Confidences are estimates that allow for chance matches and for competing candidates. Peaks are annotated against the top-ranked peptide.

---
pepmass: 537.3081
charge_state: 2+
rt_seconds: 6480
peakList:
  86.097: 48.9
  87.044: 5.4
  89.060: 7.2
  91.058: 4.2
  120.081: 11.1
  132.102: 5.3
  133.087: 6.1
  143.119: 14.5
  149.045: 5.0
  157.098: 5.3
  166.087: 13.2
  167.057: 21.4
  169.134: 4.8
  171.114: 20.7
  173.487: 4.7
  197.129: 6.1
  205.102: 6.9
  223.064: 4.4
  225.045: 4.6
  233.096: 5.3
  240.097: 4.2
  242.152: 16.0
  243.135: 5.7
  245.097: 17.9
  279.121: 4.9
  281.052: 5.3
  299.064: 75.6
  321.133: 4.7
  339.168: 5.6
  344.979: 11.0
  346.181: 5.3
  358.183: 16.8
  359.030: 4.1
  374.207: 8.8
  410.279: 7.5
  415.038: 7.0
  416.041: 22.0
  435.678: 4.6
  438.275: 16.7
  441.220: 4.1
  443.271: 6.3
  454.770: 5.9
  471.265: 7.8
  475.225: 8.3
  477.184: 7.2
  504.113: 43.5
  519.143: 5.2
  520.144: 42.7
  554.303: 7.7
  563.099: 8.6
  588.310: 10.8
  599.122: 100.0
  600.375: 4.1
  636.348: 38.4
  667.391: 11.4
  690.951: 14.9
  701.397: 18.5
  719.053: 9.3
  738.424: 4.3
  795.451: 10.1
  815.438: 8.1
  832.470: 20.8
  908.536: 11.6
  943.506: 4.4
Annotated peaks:
ion	m/z
y(1) +F	166.087
y(5)	636.348
y(7) +PV	832.470
b(2) +GL	171.114
b(3) +A	242.152
b(5) +PV	438.275
b(8) +PM[+15.9949]I	795.451
b(9) +I	908.536
a(2)	143.119
a(5)	410.279
int PM[+15.9949]I	358.183
int PVPM[+15.9949]	441.220
int PM[+15.9949]II	471.265
int PVPM[+15.9949]I	554.303
int PVPM[+15.9949]II	667.391
imm L/I	86.097
imm F	120.081
Candidates, best first:
  GLAPVPM[+15.9949]IIF (99%)
Modifications: oxidation on M7; Calculated monoisotopic mass: 1072.5991 Da; Precursor mass error: +2.4 ppm; Matched intensity: 32%; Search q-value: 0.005; Species: Homo sapiens; Neutral mass: 1072.602 Da; Order taken from the database: G1-L2, P4-V5, P6-I8
Likely interfering peptide: TMLELINQL/2 at m/z 537.80, with y(1) 132.102, b(2) 233.096, b(3) 346.181, y(3) 374.207, b(4) 475.225, b(5) 588.310, y(5) 600.375, b(6) 701.397, b(7) 815.438, b(8) 943.506

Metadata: Species of origin: Homo sapiens. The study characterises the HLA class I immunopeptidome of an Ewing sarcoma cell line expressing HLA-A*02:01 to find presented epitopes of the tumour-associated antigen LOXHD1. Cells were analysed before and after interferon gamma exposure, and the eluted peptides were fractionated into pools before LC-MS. Conditions of this sample: run type: fraction series; strain: SK-N-MC expressing HLA-A*02:01; material: cells; health: Ewing sarcoma; treatment: untreated; extract: HLA class I peptides (bb7.2 immunoprecipitation); fraction: 1. Proteolytic digestion was not part of the sample preparation. These spectra were measured on Orbitrap Fusion.